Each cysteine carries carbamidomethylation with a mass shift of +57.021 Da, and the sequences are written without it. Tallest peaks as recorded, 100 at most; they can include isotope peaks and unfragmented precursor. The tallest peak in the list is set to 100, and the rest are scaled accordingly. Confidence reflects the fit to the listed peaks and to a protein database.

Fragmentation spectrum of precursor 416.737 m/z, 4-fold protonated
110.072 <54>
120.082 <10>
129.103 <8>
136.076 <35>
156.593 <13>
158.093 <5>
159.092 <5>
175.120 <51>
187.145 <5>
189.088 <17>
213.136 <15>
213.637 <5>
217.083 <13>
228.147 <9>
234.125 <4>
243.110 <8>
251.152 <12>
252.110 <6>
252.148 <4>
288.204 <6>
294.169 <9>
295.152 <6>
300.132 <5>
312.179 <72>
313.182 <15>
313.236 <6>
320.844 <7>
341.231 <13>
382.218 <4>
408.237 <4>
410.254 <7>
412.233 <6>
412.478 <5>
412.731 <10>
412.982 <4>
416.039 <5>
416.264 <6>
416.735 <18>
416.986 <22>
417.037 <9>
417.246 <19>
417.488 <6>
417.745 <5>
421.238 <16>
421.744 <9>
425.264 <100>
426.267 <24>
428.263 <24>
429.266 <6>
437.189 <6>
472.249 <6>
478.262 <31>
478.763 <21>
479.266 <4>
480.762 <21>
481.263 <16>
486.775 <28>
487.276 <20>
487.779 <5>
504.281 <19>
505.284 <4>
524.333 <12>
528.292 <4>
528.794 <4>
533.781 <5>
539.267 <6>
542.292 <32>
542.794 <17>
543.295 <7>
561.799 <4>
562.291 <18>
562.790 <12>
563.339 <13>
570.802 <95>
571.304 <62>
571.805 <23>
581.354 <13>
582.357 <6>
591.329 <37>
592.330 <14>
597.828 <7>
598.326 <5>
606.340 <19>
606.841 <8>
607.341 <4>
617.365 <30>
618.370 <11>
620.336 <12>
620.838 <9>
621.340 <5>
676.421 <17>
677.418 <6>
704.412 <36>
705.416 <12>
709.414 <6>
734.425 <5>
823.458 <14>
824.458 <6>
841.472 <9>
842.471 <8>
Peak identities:
y1: 175.120
y2: 312.179
y2^2: 156.593
y3: 425.264
y3^2: 213.136
y4: 524.333
y5: 581.354
y6: 709.414
y7: 823.458
y7^2: 412.233
y8^2: 480.762
y8^3: 320.844
b2: 228.147
b3: 341.231
b4: 428.263
b5: 591.329
b6: 704.412
b7: 841.472
b7^2: 421.238
b8^2: 478.262
b9^2: 542.292
b10^2: 570.802
b11^2: 620.336
y1-NH3: 158.093
y2-H2O: 294.169
y2-NH3: 295.152
y3-NH3: 408.237
y8-NH3^2: 472.249
b4-H2O: 410.254
b7-NH3^2: 412.731
b9-NH3^2: 533.781
b10-H2O^2: 561.799
b10-NH3^2: 562.291
a3: 313.236
a6: 676.421
p-NH3^4: 412.478
p^4: 416.735
int. NQ: 243.110
int. LH: 251.152
int. HN: 252.110
int. NQG: 300.132
int. HNQG: 437.189
imm(H): 110.072
imm(Y): 136.076
y3^2 13C: 213.637
y2 13C: 313.182
p^4 13C: 416.986
b7^2 13C: 421.744
y3 13C: 426.267
b4 13C: 429.266
b8^2 13C: 478.763
b8^2 13C2: 479.266
y8^2 13C: 481.263
b9^2 13C: 542.794
b9^2 13C2: 543.295
b10-NH3^2 13C: 562.790
b10^2 13C: 571.304
b10^2 13C2: 571.805
y5 13C: 582.357
b5 13C: 592.330
b11^2 13C: 620.838
b11^2 13C2: 621.340
a6 13C: 677.418
b6 13C: 705.416
y7 13C: 824.458
b7 13C: 842.471
Top candidate: RALSYLHNQGVIHR (prob. 99%)
Modified residues: none; Monoisotopic mass: 1662.9067 Da; Matched intensity: 79%; Bond coverage: 12 of 13; Precursor neutral mass: 1662.919 Da; Residues the ladder does not order: R1-A2

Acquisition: Organism: Homo sapiens. These are HCD spectra.